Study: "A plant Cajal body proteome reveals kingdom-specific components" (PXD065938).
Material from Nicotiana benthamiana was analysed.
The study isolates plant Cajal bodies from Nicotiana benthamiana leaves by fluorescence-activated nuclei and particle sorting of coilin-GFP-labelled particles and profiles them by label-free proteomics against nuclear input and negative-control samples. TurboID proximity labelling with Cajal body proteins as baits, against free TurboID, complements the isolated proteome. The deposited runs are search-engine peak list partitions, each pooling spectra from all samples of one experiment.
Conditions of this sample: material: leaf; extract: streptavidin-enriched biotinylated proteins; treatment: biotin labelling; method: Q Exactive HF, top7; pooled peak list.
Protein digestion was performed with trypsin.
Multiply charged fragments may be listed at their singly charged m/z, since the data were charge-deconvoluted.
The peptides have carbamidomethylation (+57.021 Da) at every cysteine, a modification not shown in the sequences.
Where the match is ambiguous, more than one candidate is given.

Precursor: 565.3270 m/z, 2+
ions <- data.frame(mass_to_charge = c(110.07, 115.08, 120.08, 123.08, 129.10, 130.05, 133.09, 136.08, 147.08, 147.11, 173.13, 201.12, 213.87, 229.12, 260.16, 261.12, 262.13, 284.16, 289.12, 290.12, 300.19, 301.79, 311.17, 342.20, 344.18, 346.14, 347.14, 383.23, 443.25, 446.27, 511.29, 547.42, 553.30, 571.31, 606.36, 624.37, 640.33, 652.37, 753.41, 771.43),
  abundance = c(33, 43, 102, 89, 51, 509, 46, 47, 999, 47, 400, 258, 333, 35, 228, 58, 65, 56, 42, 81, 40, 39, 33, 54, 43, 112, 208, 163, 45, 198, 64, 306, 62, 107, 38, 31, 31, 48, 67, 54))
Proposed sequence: SIVGATLEVIQ
Confidence: near certain, 99%
PTMs: none | Formula: C50H88N12O17 | Mass error: +0.4 ppm | Bond coverage: 5 of 10 | Termini: one end was not made by the enzyme
Identified fragments:
y1 147.08
y1-NH3 130.05
a2 173.13
b2 201.12
y2 260.16
b8-H2O 753.41
b6-H2O 511.29
b8 771.43
y3-NH3 342.20
internal TLEV 443.25
internal TLE 344.18
b3 300.19
internal EV 229.12
b7-H2O 624.37